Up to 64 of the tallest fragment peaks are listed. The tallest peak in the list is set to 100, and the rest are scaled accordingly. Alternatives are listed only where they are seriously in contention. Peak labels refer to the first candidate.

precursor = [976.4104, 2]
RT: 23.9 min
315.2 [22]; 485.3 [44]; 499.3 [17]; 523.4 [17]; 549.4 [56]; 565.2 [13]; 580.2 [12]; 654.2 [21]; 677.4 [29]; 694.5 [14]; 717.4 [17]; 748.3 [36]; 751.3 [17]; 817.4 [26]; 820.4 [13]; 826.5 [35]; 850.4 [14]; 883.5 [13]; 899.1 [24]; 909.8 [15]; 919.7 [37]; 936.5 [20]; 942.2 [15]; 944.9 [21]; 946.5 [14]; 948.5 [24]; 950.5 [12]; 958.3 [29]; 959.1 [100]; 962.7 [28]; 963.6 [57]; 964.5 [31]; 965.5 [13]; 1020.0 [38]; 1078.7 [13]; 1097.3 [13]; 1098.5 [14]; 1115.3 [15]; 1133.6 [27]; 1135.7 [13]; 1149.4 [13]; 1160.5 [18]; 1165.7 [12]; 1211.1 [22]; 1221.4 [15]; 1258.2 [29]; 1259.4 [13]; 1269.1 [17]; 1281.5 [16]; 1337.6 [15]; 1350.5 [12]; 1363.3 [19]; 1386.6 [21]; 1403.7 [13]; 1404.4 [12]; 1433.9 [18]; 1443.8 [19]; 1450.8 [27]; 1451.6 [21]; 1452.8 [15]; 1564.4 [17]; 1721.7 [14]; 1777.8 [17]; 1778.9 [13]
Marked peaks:
| m/z | ion |
|---|---|
| 549.4 | y5 |
| 677.4 | y6 |
| 748.3 | y7 |
| 963.6 | y10 |
| 1078.7 | y11 |
| 1165.7 | y12 |
| 1450.8 | y17 |
| 826.5 | y20^2 |
| 883.5 | y22^2 |
| 1133.6 | b16 |
| 1403.7 | b19 |
| 1777.8 | b23 |
| 946.5 | y10-17 |
| 1386.6 | b19-17 |
| 964.5 | y10 iso1 |
| 1451.6 | y17 iso1 |
| 1778.9 | b23 iso1 |
Suggested sequence: EGGGSGGGGGGGSDGSAAQGLM[Oxidation]GR (prob. 0.99)
Modifications: oxidation on M22 | Formula: C72H118N28O34S | Calculated monoisotopic mass: 1950.8086 Da | Matched intensity: 31% | Backbone bonds with an ion: 11 of 23 | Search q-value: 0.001 | Neutral mass: 1950.806 Da | Order not fixed by the main ion series: E1-G2, S5-G7, G15-S16, G20-G23

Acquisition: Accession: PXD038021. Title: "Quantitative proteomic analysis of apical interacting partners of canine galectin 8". Sample: Canis lupus familiaris. Sample details: treatment: GST-galectin 8 pull-down; extract: apical biotinylation and two-step affinity purification. Digestion protease: trypsin. Measured on LTQ Orbitrap Elite (CID). MS2 resolution: low (0.5 m/z tolerance).